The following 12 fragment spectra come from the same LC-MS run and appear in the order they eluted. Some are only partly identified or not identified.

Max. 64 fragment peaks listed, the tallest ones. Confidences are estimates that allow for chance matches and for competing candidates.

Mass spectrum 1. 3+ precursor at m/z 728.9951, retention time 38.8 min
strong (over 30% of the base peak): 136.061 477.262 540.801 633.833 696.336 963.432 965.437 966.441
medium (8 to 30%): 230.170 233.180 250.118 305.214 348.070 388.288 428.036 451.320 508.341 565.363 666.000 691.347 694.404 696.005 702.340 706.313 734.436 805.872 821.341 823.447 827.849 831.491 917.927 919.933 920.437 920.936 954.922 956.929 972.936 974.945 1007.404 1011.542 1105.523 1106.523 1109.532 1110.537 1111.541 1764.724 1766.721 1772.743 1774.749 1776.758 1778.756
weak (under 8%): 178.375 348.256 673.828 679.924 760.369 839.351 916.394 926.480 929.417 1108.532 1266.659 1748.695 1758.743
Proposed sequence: [TMTpro]-GDC[Carbamidomethyl]S[Phospho]DGETREENK[TMTpro] (prob. 99%)
Modified residues: a TMTpro tag on the N-terminus, carbamidomethylation on C3, phosphorylation on S4 and a TMTpro tag on K13; Monoisotopic mass: 2183.9651 Da; Mass error: -0.8 ppm; Explained intensity: 34%; Backbone bonds with an ion: 8 of 12
Annotated peaks:
ion	m/z
precursor-H3PO4+++	696.336
y8++	633.833
y6++	540.801
b2	477.262
intact tag	305.214
b5-H3PO4	821.341
y2	565.363
y1	451.320
y11-H3PO4++	805.872
y4	823.447
b7-H3PO4	1007.404
b4-H3PO4	706.313
y3	694.404
y9++	691.347
y8	1266.659

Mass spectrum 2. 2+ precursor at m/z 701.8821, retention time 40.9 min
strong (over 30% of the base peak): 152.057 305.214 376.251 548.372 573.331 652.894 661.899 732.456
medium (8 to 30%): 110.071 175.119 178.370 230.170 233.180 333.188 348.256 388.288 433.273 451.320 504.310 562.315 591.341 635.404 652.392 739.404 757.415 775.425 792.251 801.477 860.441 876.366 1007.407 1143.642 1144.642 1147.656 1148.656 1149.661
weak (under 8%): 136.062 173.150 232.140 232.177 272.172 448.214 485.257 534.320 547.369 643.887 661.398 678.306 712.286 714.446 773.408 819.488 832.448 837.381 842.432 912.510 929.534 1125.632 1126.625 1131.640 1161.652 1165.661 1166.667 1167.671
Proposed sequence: [TMTpro]-AQS[Phospho]PSPK[TMTpro] (prob. 99%)
Modified residues: a TMTpro tag on the N-terminus, phosphorylation on S3 and a TMTpro tag on K7; Monoisotopic mass: 1401.7514 Da; Mass error: -1.3 ppm; Explained intensity: 46%; Backbone bonds with an ion: 6 of 6
Annotated peaks:
ion	m/z
y2	548.372
precursor-H3PO4++	652.894
b3-H3PO4	573.331
y4	732.456
b1	376.251
intact tag	305.214
b2	504.310
y1	451.320
b5-H3PO4	757.415
a1	348.256
y5-H3PO4	801.477
y3	635.404
b5-H2O	837.381
y6-H3PO4	929.534
y4-H2O	714.446

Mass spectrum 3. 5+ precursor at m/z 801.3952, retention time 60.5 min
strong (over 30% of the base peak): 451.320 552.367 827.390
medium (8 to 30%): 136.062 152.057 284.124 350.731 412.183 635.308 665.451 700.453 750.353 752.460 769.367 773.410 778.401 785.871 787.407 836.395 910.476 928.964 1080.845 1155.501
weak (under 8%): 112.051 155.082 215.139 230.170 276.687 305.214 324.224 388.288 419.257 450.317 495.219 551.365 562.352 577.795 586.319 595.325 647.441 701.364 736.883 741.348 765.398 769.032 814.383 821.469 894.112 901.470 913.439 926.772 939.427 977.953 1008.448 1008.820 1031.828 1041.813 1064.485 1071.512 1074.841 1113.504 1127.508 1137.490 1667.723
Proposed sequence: [TMTpro]-RRT[Phospho]PMQDTEATPGEQTPDRPQSGSGGSELTK[TMTpro] (prob. 90%)
Modified residues: a TMTpro tag on the N-terminus, phosphorylation on T3 and a TMTpro tag on K31; Monoisotopic mass: 4001.9399 Da; Mass error: -0.1 ppm; Explained intensity: 63%; Backbone bonds with an ion: 11 of 30
Annotated peaks:
ion	m/z
y2	552.367
y1	451.320
b11-H2O++	827.390
y3	665.451
b11-H3PO4++	787.407
b3-H3PO4	700.453
b9++	750.353
b11++	836.395
b10++	785.871
y15++	910.476
b7++	635.308
internal-PGE	284.124
internal-PGEQ	412.183
b3-H3PO4++	350.731
b14-H3PO4++	928.964
b14++	977.953
b10-H3PO4++	736.883
b9-H3PO4++	701.364
b7-H3PO4++	586.319
intact tag	305.214
y3-H2O	647.441
b13++	913.439
b6++	577.795
internal-LT	215.139
internal-PG	155.082
b9-H2O++	741.348
y2++	276.687
y15-H2O++	901.470
y3-H2O++	324.224
b28+++	1113.504

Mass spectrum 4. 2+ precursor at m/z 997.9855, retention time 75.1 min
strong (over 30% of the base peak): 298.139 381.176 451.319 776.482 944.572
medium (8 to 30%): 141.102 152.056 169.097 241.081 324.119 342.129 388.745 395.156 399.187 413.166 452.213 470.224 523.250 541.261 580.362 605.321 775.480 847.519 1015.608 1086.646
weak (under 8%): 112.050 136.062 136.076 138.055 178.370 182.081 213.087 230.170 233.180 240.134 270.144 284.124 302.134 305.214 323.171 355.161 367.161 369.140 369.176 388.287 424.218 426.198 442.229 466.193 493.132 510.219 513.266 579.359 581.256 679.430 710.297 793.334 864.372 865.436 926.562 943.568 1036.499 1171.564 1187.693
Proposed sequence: [Acetyl]-S[Phospho]ETAPAETAAPAPVEK[TMTpro] (prob. 65%); alternatively [Acetyl]-SET[Phospho]APAETAAPAPVEK[TMTpro] (prob. 30%)
Annotated peaks (top candidate):
ion	m/z
y4	776.482
y6	944.572
internal-PAE	298.139
y1	451.319
y2	580.362
internal-AP	169.097
y7	1015.608
internal-ETAP	399.187
internal-PAETA	470.224
internal-PAETAA	541.261
b4-H3PO4	413.166
y5	847.519
b3-H3PO4	342.129
internal-AP-CO	141.102
b2-H3PO4	241.081
y8	1086.646
y9	1187.693
intact tag	305.214
b5-H3PO4	510.219
b6-H3PO4	581.256
internal-APAE	369.176
internal-APA	240.134
internal-TAP	270.144
internal-ETA-H2O	284.124
y3	679.430
internal-ETA	302.134
b7-H3PO4	710.297
y6-H2O	926.562
b4-H2O	493.132

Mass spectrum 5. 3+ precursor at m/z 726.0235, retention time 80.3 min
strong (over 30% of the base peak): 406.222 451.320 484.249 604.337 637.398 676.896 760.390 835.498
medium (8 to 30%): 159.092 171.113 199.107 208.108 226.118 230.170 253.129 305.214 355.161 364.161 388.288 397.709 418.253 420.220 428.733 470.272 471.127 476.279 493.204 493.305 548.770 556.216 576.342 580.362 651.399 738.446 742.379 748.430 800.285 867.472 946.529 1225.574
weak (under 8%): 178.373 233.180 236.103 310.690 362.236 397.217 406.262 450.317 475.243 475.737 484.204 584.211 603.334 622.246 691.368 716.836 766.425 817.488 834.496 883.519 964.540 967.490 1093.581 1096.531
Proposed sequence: [TMTpro]-GGGQSS[Phospho]PQEEPTWK[TMTpro] (prob. 98%)
Modified residues: a TMTpro tag on the N-terminus, phosphorylation on S6 and a TMTpro tag on K14; Monoisotopic mass: 2175.0495 Da; Mass error: -0.4 ppm; Explained intensity: 55%; Backbone bonds with an ion: 10 of 13
Annotated peaks:
ion	m/z
b4	604.337
y4	835.498
y1	451.320
y2	637.398
b6-H3PO4	760.390
y3	738.446
a4	576.342
y4++	418.253
b3	476.279
internal-PQ	226.118
internal-PT	199.107
intact tag	305.214
internal-PT-CO	171.113
W immonium	159.092
internal-PQE	355.161
y5-H2O	946.529
b5	691.368
y4-H2O	817.488
y5	964.540
y2-NH3++	310.690
internal-PQEE	484.204
b1	362.236
y6	1093.581

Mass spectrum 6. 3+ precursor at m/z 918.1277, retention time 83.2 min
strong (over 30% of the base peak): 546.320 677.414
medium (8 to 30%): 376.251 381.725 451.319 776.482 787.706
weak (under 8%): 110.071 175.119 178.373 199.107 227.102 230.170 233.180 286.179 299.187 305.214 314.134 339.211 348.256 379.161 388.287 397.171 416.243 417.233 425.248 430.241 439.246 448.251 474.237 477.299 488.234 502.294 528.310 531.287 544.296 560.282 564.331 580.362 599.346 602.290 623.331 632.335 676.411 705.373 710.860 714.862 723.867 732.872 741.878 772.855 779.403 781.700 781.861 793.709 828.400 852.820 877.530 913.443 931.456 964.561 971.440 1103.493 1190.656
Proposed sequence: [TMTpro]-ATS[Phospho]PPHLDGTSNPESTVPEK[TMTpro] (prob. 90%); alternatively [TMTpro]-ATSPPHLDGT[Phospho]SNPESTVPEK[TMTpro] (prob. 5%)
Modified residues: a TMTpro tag on the N-terminus, phosphorylation on S3 and a TMTpro tag on K20; Monoisotopic mass: 2751.3614 Da; Mass error: -0.0 ppm; Explained intensity: 63%; Backbone bonds with an ion: 11 of 19
Annotated peaks (top candidate):
ion	m/z
y3	677.414
b3-H3PO4	546.320
y1	451.319
y4	776.482
b1	376.251
b12++	781.861
b12-H3PO4++	732.872
intact tag	305.214
y8	1190.656
y2	580.362
b6-H3PO4++	439.246
b6++	488.234
y6	964.561
internal-PE	227.102
b12-H2O++	772.855
b8++	602.290
internal-PPHLD	560.282
y5	877.530
b2	477.299
internal-PE-CO	199.107
H immonium	110.071
a1	348.256
internal-PES	314.134
y3++	339.211
b10-H3PO4++	632.335

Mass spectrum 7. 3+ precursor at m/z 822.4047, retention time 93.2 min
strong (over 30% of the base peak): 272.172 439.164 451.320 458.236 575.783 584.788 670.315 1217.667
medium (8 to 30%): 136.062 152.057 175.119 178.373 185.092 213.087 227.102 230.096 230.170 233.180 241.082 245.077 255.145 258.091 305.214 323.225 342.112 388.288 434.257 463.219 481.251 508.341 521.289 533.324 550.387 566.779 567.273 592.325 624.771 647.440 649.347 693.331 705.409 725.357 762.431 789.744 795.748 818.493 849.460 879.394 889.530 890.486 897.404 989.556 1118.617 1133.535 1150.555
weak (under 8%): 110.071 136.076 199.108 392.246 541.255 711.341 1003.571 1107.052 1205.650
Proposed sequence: [TMTpro]-SEGALQVLDPGSRT[Phospho]PDGEPR (prob. 70%); alternatively [TMTpro]-SEGALQVLDPGS[Phospho]RTPDGEPR (prob. 30%)
Annotated peaks (top candidate):
ion	m/z
y11-H3PO4++	575.783
y2	272.172
b9	1217.667
y4	458.236
y6	670.315
intact tag	305.214
precursor-H3PO4+++	789.744
y11++	624.771
b4	649.347
b5	762.431
b6	890.486
y1	175.119
y11-H3PO4	1150.555
b7	989.556
y2-NH3	255.145
internal-EP	227.102
b2	521.289
b14-H3PO4++	849.460
internal-DP	213.087
internal-DP-CO	185.092
internal-EP-CO	199.108
b1	392.246

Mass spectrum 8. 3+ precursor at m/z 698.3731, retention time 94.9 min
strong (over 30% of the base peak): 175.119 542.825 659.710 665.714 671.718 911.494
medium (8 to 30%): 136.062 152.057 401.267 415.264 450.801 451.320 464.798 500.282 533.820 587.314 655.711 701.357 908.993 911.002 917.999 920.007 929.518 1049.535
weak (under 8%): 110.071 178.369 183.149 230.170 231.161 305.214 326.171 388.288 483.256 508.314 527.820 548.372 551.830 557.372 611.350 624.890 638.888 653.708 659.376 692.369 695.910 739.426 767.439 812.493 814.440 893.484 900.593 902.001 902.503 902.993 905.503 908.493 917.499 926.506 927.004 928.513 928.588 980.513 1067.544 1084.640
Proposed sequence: [TMTpro]-RIPSAVSS[Phospho]PLNSPLDR (prob. 99%)
Modified residues: a TMTpro tag on the N-terminus and phosphorylation on S8; Monoisotopic mass: 2092.1003 Da; Mass error: -1.3 ppm; Explained intensity: 45%; Backbone bonds with an ion: 10 of 15
Annotated peaks:
ion	m/z
b8-H3PO4++	542.825
y8	911.494
precursor-H3PO4+++	665.714
y1	175.119
y6	701.357
b6++	464.798
b5++	415.264
y5	587.314
y4	500.282
b2-NH3	557.372
intact tag	305.214
b5-NH3	812.493
b7++	508.314
y9-H3PO4	980.513
b1++	231.161
y4-NH3	483.256
b6	928.588
y10-H3PO4	1067.544
y7	814.440
a6	900.593
y8-H2O	893.484
precursor-H2O+++	692.369
b8-H3PO4	1084.640
internal-PLD	326.171

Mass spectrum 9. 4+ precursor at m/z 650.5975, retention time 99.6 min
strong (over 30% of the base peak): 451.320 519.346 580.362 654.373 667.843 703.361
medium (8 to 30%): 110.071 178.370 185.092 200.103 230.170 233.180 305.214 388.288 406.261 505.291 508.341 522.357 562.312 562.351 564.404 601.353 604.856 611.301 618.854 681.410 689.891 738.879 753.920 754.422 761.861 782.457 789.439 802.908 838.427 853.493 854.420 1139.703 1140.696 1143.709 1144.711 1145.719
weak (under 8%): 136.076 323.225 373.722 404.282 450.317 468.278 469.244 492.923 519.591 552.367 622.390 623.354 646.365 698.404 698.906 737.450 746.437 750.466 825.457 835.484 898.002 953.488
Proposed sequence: [TMTpro]-GISLS[Phospho]HQNLAAQAAATTEK[TMTpro] (prob. 85%); alternatively [TMTpro]-GIS[Phospho]LSHQNLAAQAAATTEK[TMTpro] (prob. 10%)
Modified residues: a TMTpro tag on the N-terminus, phosphorylation on S5 and a TMTpro tag on K19; Monoisotopic mass: 2598.3664 Da; Mass error: -2.1 ppm; Explained intensity: 61%; Backbone bonds with an ion: 12 of 18
Annotated peaks (top candidate):
ion	m/z
y1	451.320
b10++	703.361
y2	580.362
b10-H3PO4++	654.373
b9++	667.843
b11++	738.879
b9-H3PO4++	618.854
y8++	562.312
b8++	611.301
y3	681.410
b12++	802.908
b12-H3PO4++ isotope	754.422
y11++	689.891
y4	782.457
intact tag	305.214
b12-H3PO4++	753.920
b13++	838.427
internal-AQ	200.103
y5	853.493
b7-H3PO4++	505.291
b13-H3PO4++	789.439
b3	562.351
H immonium	110.071
y5-H2O	835.484

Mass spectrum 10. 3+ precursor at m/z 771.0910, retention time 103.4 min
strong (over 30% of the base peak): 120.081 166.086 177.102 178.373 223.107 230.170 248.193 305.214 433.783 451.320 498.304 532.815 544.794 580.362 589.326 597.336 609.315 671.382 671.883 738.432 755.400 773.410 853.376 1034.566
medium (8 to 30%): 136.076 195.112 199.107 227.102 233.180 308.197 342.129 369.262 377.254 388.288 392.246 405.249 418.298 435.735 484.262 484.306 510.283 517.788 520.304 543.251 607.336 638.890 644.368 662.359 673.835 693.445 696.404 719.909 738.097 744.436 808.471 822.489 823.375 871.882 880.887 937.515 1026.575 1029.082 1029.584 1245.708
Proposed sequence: [TMTpro]-LEK[TMTpro]S[Phospho]IDDLEEK[TMTpro] (prob. 90%)
Modified residues: a TMTpro tag on the N-terminus, a TMTpro tag on K3, phosphorylation on S4 and a TMTpro tag on K11; Monoisotopic mass: 2310.2541 Da; Mass error: -1.3 ppm; Explained intensity: 16%; Backbone bonds with an ion: 5 of 10
Annotated peaks:
ion	m/z
y1	451.320
precursor-H3PO4+++	738.432
y2	580.362
intact tag	305.214
y5	937.515
b1	418.298
y4	822.489
b7-H3PO4++	696.404
b6-H3PO4++	638.890

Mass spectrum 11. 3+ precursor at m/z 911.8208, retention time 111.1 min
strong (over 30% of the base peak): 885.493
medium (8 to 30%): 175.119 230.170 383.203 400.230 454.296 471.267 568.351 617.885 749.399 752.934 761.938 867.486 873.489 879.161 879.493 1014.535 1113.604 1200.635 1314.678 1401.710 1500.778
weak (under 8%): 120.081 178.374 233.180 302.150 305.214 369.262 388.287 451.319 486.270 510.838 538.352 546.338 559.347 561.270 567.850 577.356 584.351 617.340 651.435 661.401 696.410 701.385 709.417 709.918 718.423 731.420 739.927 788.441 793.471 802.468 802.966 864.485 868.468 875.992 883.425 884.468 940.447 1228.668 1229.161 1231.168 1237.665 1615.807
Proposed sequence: [TMTpro]-K[TMTpro]TS[Phospho]LDVSNSVEPGFLAPGAR (prob. 70%); alternatively [TMTpro]-K[TMTpro]T[Phospho]SLDVSNSVEPGFLAPGAR (prob. 25%)
Annotated peaks (top candidate):
ion	m/z
y9	885.493
b5-H3PO4++	568.351
y10	1014.535
y4	400.230
precursor-H3PO4+++ isotope	879.493
y14	1401.710
y4-NH3	383.203
y15	1500.778
b9-H3PO4++	761.938
y5	471.267
y12	1200.635
y11	1113.604
y13	1314.678
b3-H3PO4++	454.296
precursor-H3PO4+++	879.161
b6-H3PO4++	617.885
y1	175.119
y6	584.351
b8-H3PO4++	718.423
intact tag	305.214
b11-H3PO4++	875.992
b5++	617.340
F immonium	120.081
internal-PGF	302.150
y8	788.441
b1++	369.262
y16	1615.807
b4-H3PO4++	510.838
y7	731.420
y9-NH3	868.468
internal-PGFLA	486.270
b7-H2O++	701.385
b7-H3PO4++	661.401

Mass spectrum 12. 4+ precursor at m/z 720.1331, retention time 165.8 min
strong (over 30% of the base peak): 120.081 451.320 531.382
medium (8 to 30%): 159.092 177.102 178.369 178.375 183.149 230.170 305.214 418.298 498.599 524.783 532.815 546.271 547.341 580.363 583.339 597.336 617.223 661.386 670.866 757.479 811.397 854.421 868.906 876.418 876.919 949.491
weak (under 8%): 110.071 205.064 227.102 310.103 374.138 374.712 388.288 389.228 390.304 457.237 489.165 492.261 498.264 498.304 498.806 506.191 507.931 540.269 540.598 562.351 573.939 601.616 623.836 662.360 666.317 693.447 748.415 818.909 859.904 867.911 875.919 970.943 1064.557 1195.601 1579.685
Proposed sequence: [TMTpro]-LIPEM[Oxidation]DQVFTEVEMTTLEK[TMTpro] (prob. 80%); alternatively [TMTpro]-LIPEMDQVFTEVEM[Oxidation]TTLEK[TMTpro] (prob. 10%)
Annotated peaks (top candidate):
ion	m/z
F immonium	120.081
b2	531.382
y1	451.320
b1	418.298
y2	580.363
intact tag	305.214
b4	757.479
internal-PEM[Oxidation]DQ	617.223
y2-H2O	562.351
internal-PEM[Oxidation]D	489.165
internal-PEM[Oxidation]	374.138
y3	693.447
a1	390.304

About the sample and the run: The sample comes from Mus musculus. Sample conditions: material: pancreas tissue; extract: phosphopeptide enrichment (Fe-NTA). Proteins were cut into peptides with trypsin. Data were collected with HCD fragmentation on Orbitrap Fusion Lumos.